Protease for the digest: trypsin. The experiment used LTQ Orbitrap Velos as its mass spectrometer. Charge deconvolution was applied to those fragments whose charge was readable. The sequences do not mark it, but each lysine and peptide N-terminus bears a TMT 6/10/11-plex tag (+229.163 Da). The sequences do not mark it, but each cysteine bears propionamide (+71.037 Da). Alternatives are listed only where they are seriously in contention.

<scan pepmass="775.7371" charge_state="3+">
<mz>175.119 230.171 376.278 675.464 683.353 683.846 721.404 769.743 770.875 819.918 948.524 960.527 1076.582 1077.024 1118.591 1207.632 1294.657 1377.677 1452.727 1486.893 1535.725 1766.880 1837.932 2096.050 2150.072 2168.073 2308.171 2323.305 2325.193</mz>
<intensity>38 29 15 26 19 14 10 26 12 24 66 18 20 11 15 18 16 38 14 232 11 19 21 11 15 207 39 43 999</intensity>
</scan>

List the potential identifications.
DMKDQMSASSVQALAER - confident

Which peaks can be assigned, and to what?
y_1 at 175.12 | intact tag at 230.17 | b_8++ at 683.35 | precursor-H2O+++ at 769.74 | b_11++ at 819.92 | b_4 at 948.52 | y_9 at 960.53 | b_5 at 1076.58 | y_11 at 1118.59 | b_6 at 1207.63 | b_7 at 1294.66 | y_13 at 1377.68 | b_9 at 1452.73 | b_12 at 1766.88 | b_13 at 1837.93 | precursor at 2325.19

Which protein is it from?
Syntaxin-6 (Stx6, Q9JKK1), residues 101 to 117.

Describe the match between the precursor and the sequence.
The theoretical m/z is 775.7363, which gives an error of +1.1 ppm.

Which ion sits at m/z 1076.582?
m/z 1076.582 is labelled b_5, which refers to the first 5 residues (DMKDQ), charge 1+.